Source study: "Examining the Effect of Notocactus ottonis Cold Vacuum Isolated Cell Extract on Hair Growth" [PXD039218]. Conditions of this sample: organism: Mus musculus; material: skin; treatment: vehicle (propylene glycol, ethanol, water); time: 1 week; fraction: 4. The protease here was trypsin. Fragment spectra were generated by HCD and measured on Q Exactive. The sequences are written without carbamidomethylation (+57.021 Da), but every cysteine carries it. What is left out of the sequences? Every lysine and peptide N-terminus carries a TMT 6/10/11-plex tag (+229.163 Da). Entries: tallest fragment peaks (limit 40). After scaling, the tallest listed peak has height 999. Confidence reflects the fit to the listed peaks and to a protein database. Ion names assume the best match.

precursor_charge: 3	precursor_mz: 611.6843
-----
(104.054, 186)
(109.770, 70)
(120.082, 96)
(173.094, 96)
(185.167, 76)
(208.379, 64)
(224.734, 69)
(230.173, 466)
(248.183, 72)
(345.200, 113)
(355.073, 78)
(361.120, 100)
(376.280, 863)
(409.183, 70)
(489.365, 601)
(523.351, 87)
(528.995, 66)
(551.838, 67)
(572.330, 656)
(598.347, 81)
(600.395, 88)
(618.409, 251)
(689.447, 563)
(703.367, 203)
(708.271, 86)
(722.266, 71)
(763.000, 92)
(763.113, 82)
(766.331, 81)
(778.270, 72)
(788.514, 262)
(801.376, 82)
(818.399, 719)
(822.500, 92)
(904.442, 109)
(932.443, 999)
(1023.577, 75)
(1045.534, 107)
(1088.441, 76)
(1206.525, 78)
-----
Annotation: y1 +K at 376.280, y2 +L at 489.365, y3 +E at 618.409, y5 +LG at 788.514, b4 at 703.367, b7 +ENV at 1045.534, y3-18 at 600.395, immonium M at 104.054, tag ion at 230.173
Top candidate: VEMNENVLGELK (good)
Calculated monoisotopic mass: 1832.0119 Da; Matched intensity: 37%; Bond coverage: 5 of 11; Source protein: Ectopic P granules protein 5 homolog (Epg5, Q80TA9)